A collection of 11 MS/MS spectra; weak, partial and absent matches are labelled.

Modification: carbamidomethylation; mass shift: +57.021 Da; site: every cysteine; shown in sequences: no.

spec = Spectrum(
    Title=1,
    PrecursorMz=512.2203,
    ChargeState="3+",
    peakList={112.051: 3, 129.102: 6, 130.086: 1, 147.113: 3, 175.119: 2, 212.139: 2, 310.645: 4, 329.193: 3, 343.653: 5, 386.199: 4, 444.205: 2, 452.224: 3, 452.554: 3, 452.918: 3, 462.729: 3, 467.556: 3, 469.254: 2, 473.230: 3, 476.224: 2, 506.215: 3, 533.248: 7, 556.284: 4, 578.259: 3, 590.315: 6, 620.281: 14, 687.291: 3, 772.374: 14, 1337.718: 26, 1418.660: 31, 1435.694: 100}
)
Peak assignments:
175.119 → y1
329.193 → y3
476.224 → y4
533.248 → y5
620.281 → y6
310.645 → y6²⁺
578.259 → b5
469.254 → y5-CH4SO
556.284 → y6-CH4SO
506.215 → precursor-H2O³⁺
Candidate peptides:
1. QPSHQGS[Phospho]ISGM[Oxidation]GPR	likely, 75%
2. QPS[Phospho]HQGSISGM[Oxidation]GPR	unlikely, 15%
Same sequence; the site is what is uncertain.
Protein: G-protein coupled receptors family 1 profile domain-containing protein (A0A913X7H3)

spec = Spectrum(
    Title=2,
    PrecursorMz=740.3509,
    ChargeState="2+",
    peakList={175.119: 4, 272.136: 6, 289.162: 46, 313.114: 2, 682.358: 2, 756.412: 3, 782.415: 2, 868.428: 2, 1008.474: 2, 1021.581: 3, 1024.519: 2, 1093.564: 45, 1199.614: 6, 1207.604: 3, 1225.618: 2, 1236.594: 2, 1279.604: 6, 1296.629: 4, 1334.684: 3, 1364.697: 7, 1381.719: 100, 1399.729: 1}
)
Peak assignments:
175.119 → y1
289.162 → y2
756.412 → y6
1199.614 → y11
272.136 → y2-NH3
868.428 → y7-NH3
1024.519 → y9-NH3
782.415 → b8-H3PO4
1093.564 → b11-H3PO4
1207.604 → b12-H3PO4
Candidate peptides:
1. IS[Phospho]SAGVERPVDNR	probable, 85%
2. ISS[Phospho]AGVERPVDNR	unlikely, 5%
Same sequence; the site is what is uncertain.
Theoretical neutral mass: 1478.6879 Da

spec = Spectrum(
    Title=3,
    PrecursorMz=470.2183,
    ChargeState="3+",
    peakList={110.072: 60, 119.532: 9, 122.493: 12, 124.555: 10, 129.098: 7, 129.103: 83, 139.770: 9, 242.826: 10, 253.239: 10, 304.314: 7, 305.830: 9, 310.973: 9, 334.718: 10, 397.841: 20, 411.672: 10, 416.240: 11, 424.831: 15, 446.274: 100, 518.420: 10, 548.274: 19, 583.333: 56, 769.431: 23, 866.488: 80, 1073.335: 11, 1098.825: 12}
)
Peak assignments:
446.274 → y4
583.333 → y5
769.431 → y7
866.488 → y8
548.274 → y10-H3PO4²⁺
110.072 → immonium H
Candidate peptides:
1. SKS[Phospho]CPSVHGTLR	probable, 85%
2. S[Phospho]KSCPSVHGTLR	unlikely, 5%
Same sequence; the site is what is uncertain.
Theoretical neutral mass: 1407.6330 Da
Protein: START domain-containing protein (A0A913YAM3)

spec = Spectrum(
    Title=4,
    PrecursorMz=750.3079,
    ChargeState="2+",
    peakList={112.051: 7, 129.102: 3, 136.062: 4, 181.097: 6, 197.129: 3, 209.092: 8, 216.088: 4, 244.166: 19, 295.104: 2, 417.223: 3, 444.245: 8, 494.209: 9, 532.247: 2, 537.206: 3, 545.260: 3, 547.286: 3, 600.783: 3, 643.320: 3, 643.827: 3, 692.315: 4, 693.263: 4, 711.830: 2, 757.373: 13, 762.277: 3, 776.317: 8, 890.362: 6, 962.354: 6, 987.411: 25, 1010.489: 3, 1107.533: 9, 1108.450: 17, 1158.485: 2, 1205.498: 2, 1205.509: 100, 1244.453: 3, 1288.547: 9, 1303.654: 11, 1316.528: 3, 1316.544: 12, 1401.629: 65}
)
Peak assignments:
244.166 → y2
444.245 → y4
757.373 → y7
1108.450 → y10
1205.509 → y11
295.104 → b2
129.102 → y1-H2O
1107.533 → y11-H3PO4
1288.547 → y12-H3PO4
197.129 → b2-H3PO4
Candidate peptides:
1. IT[Phospho]PPSS[Phospho]PTDAEPK	likely, 80%
2. IT[Phospho]PPS[Phospho]SPTDAEPK	unlikely, 20%
Same sequence; the site is what is uncertain.
Protein: Aminopeptidase (A0A913X853)

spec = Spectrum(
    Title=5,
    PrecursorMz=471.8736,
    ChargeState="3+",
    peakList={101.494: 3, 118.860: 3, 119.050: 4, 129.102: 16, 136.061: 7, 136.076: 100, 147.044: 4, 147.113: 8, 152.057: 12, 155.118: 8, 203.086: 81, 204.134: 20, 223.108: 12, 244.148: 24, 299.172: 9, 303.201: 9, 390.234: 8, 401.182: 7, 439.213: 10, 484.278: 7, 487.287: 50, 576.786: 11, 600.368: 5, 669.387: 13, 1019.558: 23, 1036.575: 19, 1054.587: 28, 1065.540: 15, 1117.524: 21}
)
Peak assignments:
147.113 → y1
204.134 → y2
303.201 → y3
390.234 → y4
487.287 → y5
244.148 → y5²⁺
600.368 → y6
129.102 → y1-H2O
669.387 → y7-H3PO4
1065.540 → y10-H3PO4
576.786 → y11-H3PO4²⁺
223.108 → a2
439.213 → precursor-H3PO4³⁺
136.076 → immonium Y
Candidate peptides:
1. YSS[Phospho]TKS[Phospho]LPSVGK	possible, 40%
2. YS[Phospho]STKS[Phospho]LPSVGK	unlikely, 30%
3. YSST[Phospho]KS[Phospho]LPSVGK	unlikely, 10%
4. YSS[Phospho]T[Phospho]KSLPSVGK	unlikely, 10%
Same sequence; the site is what is uncertain.
Protein: Tight junction protein ZO-1-like (A0A913X555)

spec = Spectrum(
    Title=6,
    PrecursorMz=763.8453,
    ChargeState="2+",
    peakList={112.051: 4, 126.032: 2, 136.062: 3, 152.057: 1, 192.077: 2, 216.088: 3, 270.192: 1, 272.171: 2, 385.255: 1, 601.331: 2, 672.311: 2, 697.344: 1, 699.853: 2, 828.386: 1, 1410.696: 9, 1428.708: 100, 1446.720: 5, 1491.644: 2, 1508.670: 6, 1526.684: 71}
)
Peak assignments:
272.171 → y2
385.255 → y3
601.331 → y5
270.192 → b2
828.386 → b8-H3PO4
1526.684 → precursor
Candidate peptides:
1. LRGETSS[Phospho]DSELPR	possible, 40%
2. LRGETS[Phospho]SDSELPR	unlikely, 35%
3. LRGET[Phospho]SSDSELPR	unlikely, 15%
Same sequence; the site is what is uncertain.
Protein: V-type proton ATPase subunit a (A0A913XL68)

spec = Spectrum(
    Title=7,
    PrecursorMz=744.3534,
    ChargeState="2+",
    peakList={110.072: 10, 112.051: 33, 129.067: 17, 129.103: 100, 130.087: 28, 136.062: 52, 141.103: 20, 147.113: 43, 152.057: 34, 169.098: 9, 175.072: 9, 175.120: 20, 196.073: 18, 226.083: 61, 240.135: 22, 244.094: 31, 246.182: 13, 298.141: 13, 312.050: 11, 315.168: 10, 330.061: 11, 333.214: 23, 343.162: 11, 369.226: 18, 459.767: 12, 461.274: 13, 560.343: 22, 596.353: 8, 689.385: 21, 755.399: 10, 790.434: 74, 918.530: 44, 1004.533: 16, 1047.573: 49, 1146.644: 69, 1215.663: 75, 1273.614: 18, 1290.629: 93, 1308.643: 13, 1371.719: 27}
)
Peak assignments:
147.113 → y1
246.182 → y2
333.214 → y3
461.274 → y4
560.343 → y5
689.385 → y6
790.434 → y7
918.530 → y8
459.767 → y8²⁺
1047.573 → y9
1146.644 → y10
175.072 → b2
129.103 → y1-H2O
130.087 → y1-NH3
1215.663 → y11-H3PO4
244.094 → b3-H3PO4
343.162 → b4-H3PO4
315.168 → internal VQS
Candidate peptides:
1. SSS[Phospho]VEKTEVQSVK	likely, 80%
2. S[Phospho]SSVEKTEVQSVK	unlikely, 15%
3. SS[Phospho]SVEKTEVQSVK	unlikely, 5%
Same sequence; the site is what is uncertain.
Protein: YTH domain-containing protein (A0A913WZK6)

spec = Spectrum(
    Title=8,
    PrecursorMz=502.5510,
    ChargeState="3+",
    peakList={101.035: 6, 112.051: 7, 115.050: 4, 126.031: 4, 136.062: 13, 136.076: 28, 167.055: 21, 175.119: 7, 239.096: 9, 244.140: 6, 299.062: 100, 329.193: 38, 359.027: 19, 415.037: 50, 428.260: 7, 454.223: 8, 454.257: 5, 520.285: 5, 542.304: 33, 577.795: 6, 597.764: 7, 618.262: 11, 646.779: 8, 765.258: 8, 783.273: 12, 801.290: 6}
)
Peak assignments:
175.119 → y1
329.193 → y3
428.260 → y4
542.304 → y5
244.140 → b2
783.273 → b7-H2O
136.076 → immonium Y
Candidate peptides:
1. RSSS[Phospho]DTSYNVPGR	unlikely, 35%
2. RSS[Phospho]SDTSYNVPGR	unlikely, 30%
3. RSSSDTS[Phospho]YNVPGR	unlikely, 10%
4. RSSSDT[Phospho]SYNVPGR	unlikely, 10%
Same sequence; the site is what is uncertain.
Protein: Uncharacterized protein (A0A913YEA8)

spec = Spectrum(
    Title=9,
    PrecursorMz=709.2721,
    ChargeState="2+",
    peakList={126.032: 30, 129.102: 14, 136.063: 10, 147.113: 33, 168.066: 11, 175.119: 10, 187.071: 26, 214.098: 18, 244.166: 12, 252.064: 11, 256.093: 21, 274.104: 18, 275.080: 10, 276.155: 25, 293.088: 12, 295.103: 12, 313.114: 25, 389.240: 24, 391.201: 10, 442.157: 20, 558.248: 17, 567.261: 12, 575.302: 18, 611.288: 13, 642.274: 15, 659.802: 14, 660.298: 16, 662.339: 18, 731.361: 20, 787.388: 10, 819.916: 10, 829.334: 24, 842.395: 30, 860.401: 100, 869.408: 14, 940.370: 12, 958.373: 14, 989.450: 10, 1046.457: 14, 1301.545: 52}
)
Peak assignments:
147.113 → y1
276.155 → y2
389.240 → y3
575.302 → y5
662.339 → y6
829.334 → y7
958.373 → y8
187.071 → b2
274.104 → b3
129.102 → y1-H2O
731.361 → y7-H3PO4
860.401 → y8-H3PO4
940.370 → y8-H2O
989.450 → y9-H3PO4
1046.457 → y10-H3PO4
256.093 → b3-H2O
313.114 → b4-H2O
442.157 → b5-H2O
Candidate peptides:
1. EGSGEES[Phospho]SGELEK	likely, 80%
2. EGSGEESS[Phospho]GELEK	unlikely, 20%
Same sequence; the site is what is uncertain.
Protein: SCP domain-containing protein (A0A913XJ03)

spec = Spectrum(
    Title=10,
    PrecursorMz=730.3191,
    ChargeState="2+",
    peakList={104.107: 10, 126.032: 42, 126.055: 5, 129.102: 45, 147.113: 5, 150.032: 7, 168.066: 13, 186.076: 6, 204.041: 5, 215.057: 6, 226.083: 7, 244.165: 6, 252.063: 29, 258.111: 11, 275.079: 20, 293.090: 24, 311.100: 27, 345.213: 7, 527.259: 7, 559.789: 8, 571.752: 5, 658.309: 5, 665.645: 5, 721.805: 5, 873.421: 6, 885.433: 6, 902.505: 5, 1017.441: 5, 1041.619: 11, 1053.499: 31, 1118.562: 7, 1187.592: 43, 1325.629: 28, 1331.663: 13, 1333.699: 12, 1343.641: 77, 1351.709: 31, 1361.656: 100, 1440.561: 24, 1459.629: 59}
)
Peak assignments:
147.113 → y1
345.213 → y3
1118.562 → y10
559.789 → y10²⁺
129.102 → y1-H2O
1187.592 → y11-H2O
1017.441 → b10-H3PO4
721.805 → precursor-NH3²⁺
1459.629 → precursor
Candidate peptides:
1. S[Phospho]SSTDNLDKSPTK	likely, 75%
2. SS[Phospho]STDNLDKSPTK	unlikely, 10%
3. another sequence or form	unlikely, 15%
Same sequence; the site is what is uncertain.
Protein: Shootin-1 (A0A913WSD3)

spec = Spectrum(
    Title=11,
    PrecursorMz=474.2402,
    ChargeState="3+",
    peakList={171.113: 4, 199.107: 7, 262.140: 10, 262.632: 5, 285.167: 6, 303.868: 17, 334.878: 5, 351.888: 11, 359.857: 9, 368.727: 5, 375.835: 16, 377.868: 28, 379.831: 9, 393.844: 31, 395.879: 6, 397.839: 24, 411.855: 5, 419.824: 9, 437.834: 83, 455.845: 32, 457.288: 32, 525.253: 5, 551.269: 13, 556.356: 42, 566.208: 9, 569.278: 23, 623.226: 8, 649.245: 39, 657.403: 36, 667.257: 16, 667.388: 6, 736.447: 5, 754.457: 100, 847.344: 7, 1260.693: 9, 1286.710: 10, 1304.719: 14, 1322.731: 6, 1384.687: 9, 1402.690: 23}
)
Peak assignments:
457.288 → y4
556.356 → y5
657.403 → y6
754.457 → y7
285.167 → b2
566.208 → b5
667.257 → b6
736.447 → y7-H2O
368.727 → y7-H2O²⁺
569.278 → b6-H3PO4
649.245 → b6-H2O
847.344 → b8-H2O
171.113 → internal TP-CO
199.107 → internal TP
Candidate peptides:
1. RQS[Phospho]GGTPTVGRPK	confident, 98%
Theoretical neutral mass: 1419.6984 Da
Protein: Dynein light intermediate chain (A0A913XXY4)

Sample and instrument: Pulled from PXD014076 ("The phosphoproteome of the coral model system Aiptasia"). The biological source of the sample is Exaiptasia diaphana. The digest was prepared with trypsin. Fragments with a clear isotope pattern were recalculated as singly charged ions.